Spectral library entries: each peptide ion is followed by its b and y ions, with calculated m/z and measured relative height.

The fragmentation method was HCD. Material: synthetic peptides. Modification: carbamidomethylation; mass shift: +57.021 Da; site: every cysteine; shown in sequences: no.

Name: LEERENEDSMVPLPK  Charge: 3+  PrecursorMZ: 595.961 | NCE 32
147.113 21 y(1)
227.655 3 y(4)^2
243.134 18 b(2)
244.166 100 y(2)
357.250 7 y(3)
386.185 3 b(6)^2
454.302 64 y(4)
508.220 7 b(8)^2
528.278 4 b(4)
551.736 7 b(9)^2
553.371 19 y(5)
684.411 13 y(6)
771.443 14 y(7)
772.375 34 y(13)^2
836.896 22 y(14)^2
886.470 14 y(8)
900.406 8 b(7)
1015.433 8 b(8)
1102.465 11 b(9)
1233.505 9 b(10)
1429.626 5 b(12)

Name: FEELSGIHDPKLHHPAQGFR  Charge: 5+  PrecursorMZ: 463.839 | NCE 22
277.118 13 b(2)
338.182 9 y(6)^2
354.858 1 y(9)^3
379.209 2 y(3)
406.161 4 b(3)
406.712 1 y(7)^2
429.907 100 y(11)^3
457.224 1 b(8)^2
475.241 1 y(8)^2
507.267 4 y(4)
513.936 3 y(13)^3
514.738 22 b(9)^2
519.245 2 b(4)
531.783 4 y(9)^2
547.611 1 b(14)^3
570.638 2 y(15)^3
578.305 1 y(5)
595.831 2 y(10)^2
599.648 4 y(16)^3
637.343 2 y(17)^3
675.357 3 y(6)

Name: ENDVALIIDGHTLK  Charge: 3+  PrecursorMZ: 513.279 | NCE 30
147.113 10 y(1)
244.093 3 b(2)
260.197 4 y(2)
278.166 1 y(5)^2
335.680 4 y(6)^2
359.120 5 b(3)
361.245 6 y(3)
392.222 17 y(7)^2
448.764 28 y(8)^2
458.188 3 b(4)
498.303 5 y(4)
505.306 15 y(9)^2
529.225 6 b(5)
540.824 21 y(10)^2
555.325 28 y(5)
590.358 1 y(11)^2
642.309 7 b(6)
647.872 4 y(12)^2
670.352 74 y(6)
704.893 1 y(13)^2
755.393 1 b(7)
783.436 100 y(7)
896.520 41 y(8)
1009.604 9 y(9)
1080.641 5 y(10)

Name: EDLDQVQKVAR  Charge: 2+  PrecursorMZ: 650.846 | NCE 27
175.119 15 y(1)
245.077 24 b(2)
246.156 24 y(2)
345.224 19 y(3)
358.161 4 b(3)
414.756 22 y(7)^2
472.270 22 y(8)^2
473.188 10 b(4)
473.319 21 y(4)
528.812 100 y(9)^2
586.325 24 y(10)^2
601.246 11 b(5)
601.378 49 y(5)
700.315 10 b(6)
700.446 35 y(6)
828.505 25 y(7)
943.532 29 y(8)
1055.537 7 b(9)
1056.616 5 y(9)
1126.574 5 b(10)

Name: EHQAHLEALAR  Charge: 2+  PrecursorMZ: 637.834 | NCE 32
175.119 18 y(1)
246.156 5 y(2)
267.109 77 b(2)
359.240 6 y(3)
395.167 42 b(3)
405.235 9 y(7)^2
430.277 23 y(4)
440.754 3 y(8)^2
458.717 3 b(8)^2
466.204 12 b(4)
504.783 14 y(9)^2
515.259 3 b(9)^2
559.320 33 y(5)
573.312 42 y(10)^2
603.263 8 b(5)
672.404 51 y(6)
716.347 6 b(6)
809.463 86 y(7)
845.390 4 b(7)
880.500 100 y(8)
916.427 5 b(8)
1008.559 84 y(9)
1029.511 2 b(9)
1100.548 3 b(10)

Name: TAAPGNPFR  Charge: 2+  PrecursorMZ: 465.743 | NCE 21
173.092 48 b(2)
175.119 1 y(1)
244.129 41 b(3)
322.187 1 y(2)
341.182 1 b(4)
344.182 89 y(6)^2
379.701 71 y(7)^2
398.203 1 b(5)
415.219 1 y(8)^2
419.240 5 y(3)
512.246 1 b(6)
533.283 1 y(4)
590.305 6 y(5)
687.357 100 y(6)
758.394 28 y(7)
829.432 2 y(8)

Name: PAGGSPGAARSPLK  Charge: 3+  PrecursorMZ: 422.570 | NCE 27
147.113 46 y(1)
169.097 31 b(2)
226.119 5 b(3)
283.140 3 b(4)
370.172 6 b(5)
411.714 4 b(10)^2
448.769 78 y(9)^2
455.230 12 b(11)^2
492.285 11 y(10)^2
503.757 5 b(12)^2
520.796 11 y(11)^2
524.246 5 b(7)
549.307 98 y(12)^2
560.299 16 b(13)^2
584.825 100 y(13)^2
799.478 14 y(8)
896.531 32 y(9)

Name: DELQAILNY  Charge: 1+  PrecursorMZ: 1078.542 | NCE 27
182.081 1 y(1)
245.077 12 b(2)
296.124 7 y(2)
358.161 16 b(3)
409.208 3 y(3)
486.219 20 b(4)
522.292 2 y(4)
557.257 100 b(5)
593.329 2 y(5)
670.341 46 b(6)
721.388 2 y(6)
783.425 11 b(7)
834.472 1 y(7)
897.468 2 b(8)

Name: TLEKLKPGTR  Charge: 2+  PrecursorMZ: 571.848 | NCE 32
175.119 18 y(1)
215.139 100 b(2)
333.188 3 y(3)
344.182 21 b(3)
400.261 31 y(7)^2
430.241 100 y(4)
464.782 68 y(8)^2
472.277 14 b(4)
521.324 17 y(9)^2
558.336 71 y(5)
585.361 38 b(5)
671.420 78 y(6)
713.456 6 b(6)
799.515 37 y(7)
928.557 54 y(8)

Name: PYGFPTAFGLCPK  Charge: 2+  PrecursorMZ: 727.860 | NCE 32
147.113 17 y(1)
244.166 30 y(2)
261.123 55 b(2)
318.145 95 b(3)
404.196 25 y(3)
465.213 27 b(4)
495.758 16 y(9)^2
517.280 6 y(4)
562.266 3 b(5)
574.302 14 y(5)
721.370 19 y(6)
734.351 4 b(7)
792.407 13 y(7)
893.455 12 y(8)
990.508 100 y(9)
1137.576 7 y(10)
1194.598 26 y(11)
1357.661 12 y(12)